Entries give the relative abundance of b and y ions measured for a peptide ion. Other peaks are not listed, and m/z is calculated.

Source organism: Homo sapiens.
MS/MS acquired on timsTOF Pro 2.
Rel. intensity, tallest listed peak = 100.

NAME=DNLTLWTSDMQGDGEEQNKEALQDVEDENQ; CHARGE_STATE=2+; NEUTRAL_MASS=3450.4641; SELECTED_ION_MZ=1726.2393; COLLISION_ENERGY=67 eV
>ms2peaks
1974.852; I=19 = y17
1659.746; I=100 = y14
1417.644; I=21 = y12
1089.469; I=45 = y9
844.420; I=74 = b7
733.300; I=79 = y6
505.189; I=53 = y4
444.209; I=97 = b4
343.161; I=84 = b3
//

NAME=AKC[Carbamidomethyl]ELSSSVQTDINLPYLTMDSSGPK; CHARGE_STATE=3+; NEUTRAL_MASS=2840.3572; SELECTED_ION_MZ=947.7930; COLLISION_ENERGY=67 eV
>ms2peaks
1650.804; I=10 = y15
1535.777; I=12 = y14
1422.693; I=21 = y13
1308.650; I=20 = y12
1306.594; I=11 = b12
1195.566; I=74 = y11
1090.520; I=19 = b10
962.461; I=10 = b9
935.450; I=30 = y9
823.906; I=48 = b15++
822.366; I=100 = y8
776.361; I=36 = b7
767.364; I=39 = b14++
721.319; I=52 = y7
689.329; I=23 = b6
602.297; I=62 = b5
598.287; I=24 = y11++
590.278; I=21 = y6
489.213; I=34 = b4
475.251; I=37 = y5
388.219; I=60 = y4
301.187; I=87 = y3
244.166; I=26 = y2
//

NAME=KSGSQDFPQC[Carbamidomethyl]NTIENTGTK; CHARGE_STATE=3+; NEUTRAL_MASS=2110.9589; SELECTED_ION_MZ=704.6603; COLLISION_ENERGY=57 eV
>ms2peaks
1362.632; I=13 = y12
1265.579; I=11 = y11
1137.521; I=18 = y10
1135.484; I=24 = b10
977.490; I=42 = y9
975.453; I=13 = b9
863.447; I=22 = y8
847.394; I=27 = b8
762.399; I=37 = y7
750.342; I=100 = b7
732.333; I=28 = b13++
681.820; I=35 = y12++
649.315; I=76 = y6
603.273; I=89 = b6
568.245; I=34 = b10++
520.273; I=33 = y5
488.246; I=22 = b5
488.230; I=39 = b9++
424.201; I=26 = b8++
406.230; I=32 = y4
375.674; I=43 = b7++
360.188; I=30 = b4
305.182; I=62 = y3
273.156; I=24 = b3
248.160; I=42 = y2
//

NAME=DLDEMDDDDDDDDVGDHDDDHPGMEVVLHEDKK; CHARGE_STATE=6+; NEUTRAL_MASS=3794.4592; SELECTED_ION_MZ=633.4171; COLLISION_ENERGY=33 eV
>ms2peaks
769.420; I=23 = y6
656.336; I=16 = y5
519.277; I=35 = y4
344.145; I=34 = b3
275.208; I=21 = y2
229.118; I=100 = b2
147.113; I=99 = y1
//

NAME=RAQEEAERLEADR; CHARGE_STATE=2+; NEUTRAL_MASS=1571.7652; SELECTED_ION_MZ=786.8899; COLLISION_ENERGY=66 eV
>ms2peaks
1398.661; I=11 = b12
1212.597; I=26 = b10
1088.533; I=48 = y9
1083.554; I=72 = b9
970.470; I=60 = b8
814.369; I=26 = b7
685.326; I=85 = b6
603.310; I=93 = y5
485.247; I=12 = b4
361.183; I=100 = y3
175.119; I=100 = y1
//

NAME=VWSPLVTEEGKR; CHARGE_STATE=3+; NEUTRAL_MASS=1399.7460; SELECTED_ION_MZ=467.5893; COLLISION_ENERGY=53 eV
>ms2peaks
1115.605; I=21 = y10
1028.573; I=16 = y9
931.521; I=50 = y8
818.437; I=93 = y7
719.368; I=100 = y6
618.321; I=82 = y5
489.278; I=98 = y4
360.235; I=83 = y3
286.155; I=48 = b2
175.119; I=52 = y1
//

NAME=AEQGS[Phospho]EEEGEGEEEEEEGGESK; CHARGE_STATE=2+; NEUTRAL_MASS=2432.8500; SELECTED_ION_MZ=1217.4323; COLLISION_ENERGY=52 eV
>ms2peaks
1881.699; I=27 = y17
1752.657; I=44 = y16
1623.614; I=49 = y15
1570.506; I=12 = b14
1494.571; I=55 = y14
1437.550; I=23 = y13
1308.507; I=48 = y12
1251.486; I=48 = y11
1122.443; I=67 = y10
993.401; I=57 = y9
864.358; I=41 = y8
811.251; I=71 = b7
735.316; I=11 = y7
606.273; I=76 = y6
477.230; I=65 = y5
386.167; I=68 = b4
363.187; I=90 = y3
147.113; I=100 = y1
//

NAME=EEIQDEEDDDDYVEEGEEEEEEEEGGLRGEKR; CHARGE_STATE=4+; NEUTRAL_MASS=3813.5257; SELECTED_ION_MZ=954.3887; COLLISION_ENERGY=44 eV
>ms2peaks
1110.480; I=93 = y19++
952.927; I=48 = y16++
888.406; I=75 = y15++
823.884; I=72 = y14++
758.463; I=26 = y6
744.305; I=56 = b6
694.842; I=19 = y12++
630.321; I=88 = y11++
615.262; I=40 = b5
565.799; I=18 = y10++
436.757; I=99 = y8++
303.214; I=50 = y2
259.092; I=71 = b2
175.119; I=100 = y1
//

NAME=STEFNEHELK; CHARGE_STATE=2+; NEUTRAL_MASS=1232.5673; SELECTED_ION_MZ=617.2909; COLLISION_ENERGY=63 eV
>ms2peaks
1045.495; I=41 = y8
974.385; I=5 = b8
916.452; I=60 = y7
845.342; I=24 = b7
769.384; I=63 = y6
708.284; I=33 = b6
655.341; I=100 = y5
579.241; I=31 = b5
526.298; I=56 = y4
465.198; I=47 = b4
389.239; I=90 = y3
318.130; I=53 = b3
260.197; I=74 = y2
189.087; I=44 = b2
//

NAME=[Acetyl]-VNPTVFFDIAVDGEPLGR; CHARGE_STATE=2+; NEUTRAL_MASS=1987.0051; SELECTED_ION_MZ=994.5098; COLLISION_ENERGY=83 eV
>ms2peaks
1732.891; I=5 = y16
1635.838; I=13 = y15
1534.790; I=17 = y14
1435.722; I=58 = y13
1417.700; I=6 = b13
1288.653; I=21 = y12
1141.585; I=13 = y11
1075.546; I=16 = b9
1026.558; I=9 = y10
913.474; I=77 = y9
847.435; I=18 = b7
842.437; I=38 = y8
743.368; I=54 = y7
700.366; I=22 = b6
628.341; I=66 = y6
571.320; I=10 = y5
553.298; I=26 = b5
454.230; I=31 = b4
442.277; I=100 = y4
353.182; I=6 = b3
345.224; I=26 = y3
256.129; I=41 = b2
232.140; I=29 = y2
//

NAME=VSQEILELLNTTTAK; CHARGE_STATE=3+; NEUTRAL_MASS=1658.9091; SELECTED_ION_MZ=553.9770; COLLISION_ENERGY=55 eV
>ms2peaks
990.547; I=86 = y9
861.504; I=59 = y8
799.420; I=40 = b7
748.420; I=52 = y7
670.377; I=26 = b6
635.336; I=60 = y6
557.293; I=60 = b5
521.293; I=64 = y5
444.209; I=39 = b4
420.245; I=80 = y4
319.198; I=100 = y3
315.166; I=86 = b3
218.150; I=73 = y2
//

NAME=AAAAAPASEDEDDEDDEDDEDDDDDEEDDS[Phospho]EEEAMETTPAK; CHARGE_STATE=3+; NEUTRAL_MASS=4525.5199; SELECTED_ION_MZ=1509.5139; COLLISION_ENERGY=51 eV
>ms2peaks
1958.614; I=9 = y33++
1932.674; I=9 = b19
1890.683; I=9 = y16
1817.647; I=10 = b18
1761.641; I=12 = y15
1702.620; I=7 = b17
1632.598; I=13 = y14
1592.509; I=13 = y27++
1573.577; I=2 = b16
1534.996; I=10 = y26++
1517.571; I=6 = y13
1458.550; I=8 = b15
1402.544; I=12 = y12
1343.523; I=15 = b14
1235.546; I=17 = y11
1233.413; I=11 = y21++
1214.481; I=12 = b13
1175.899; I=17 = y20++
1106.503; I=12 = y10
1099.454; I=5 = b12
1060.872; I=12 = y18++
984.427; I=12 = b11
977.461; I=17 = y9
881.324; I=10 = y15++
855.384; I=8 = b10
848.418; I=33 = y8
777.381; I=15 = y7
740.357; I=17 = b9
646.341; I=39 = y6
611.315; I=10 = b8
524.283; I=14 = b7
517.298; I=68 = y5
453.246; I=16 = b6
416.250; I=30 = y4
356.193; I=20 = b5
315.203; I=31 = y3
285.156; I=20 = b4
214.119; I=35 = b3
147.113; I=100 = y1
143.081; I=50 = b2
//

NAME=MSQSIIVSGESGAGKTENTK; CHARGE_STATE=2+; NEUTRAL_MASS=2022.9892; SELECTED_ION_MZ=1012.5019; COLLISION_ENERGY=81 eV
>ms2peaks
1590.833; I=28 = y16
1477.749; I=48 = y15
1364.665; I=45 = y14
1265.597; I=67 = y13
1247.594; I=35 = b13
1178.565; I=100 = y12
1121.543; I=20 = y11
992.501; I=33 = y10
905.469; I=47 = y9
848.447; I=27 = y8
846.439; I=34 = b8
777.410; I=58 = y7
759.407; I=27 = b7
720.389; I=67 = y6
660.339; I=64 = b6
592.294; I=60 = y5
547.254; I=81 = b5
434.170; I=69 = b4
347.138; I=51 = b3
248.160; I=65 = y2
//

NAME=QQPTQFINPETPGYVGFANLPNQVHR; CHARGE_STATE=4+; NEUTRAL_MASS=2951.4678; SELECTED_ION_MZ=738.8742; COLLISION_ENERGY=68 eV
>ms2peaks
1351.723; I=57 = y12
1252.655; I=51 = y11
1195.633; I=51 = y10
1048.565; I=96 = y9
977.528; I=35 = y8
957.479; I=31 = b8
863.485; I=72 = y7
843.436; I=73 = b7
750.401; I=76 = y6
730.352; I=92 = b6
676.365; I=88 = y12++
653.348; I=42 = y5
626.831; I=65 = y11++
539.305; I=69 = y4
455.225; I=99 = b4
411.246; I=62 = y3
327.178; I=100 = y5++
312.178; I=46 = y2
//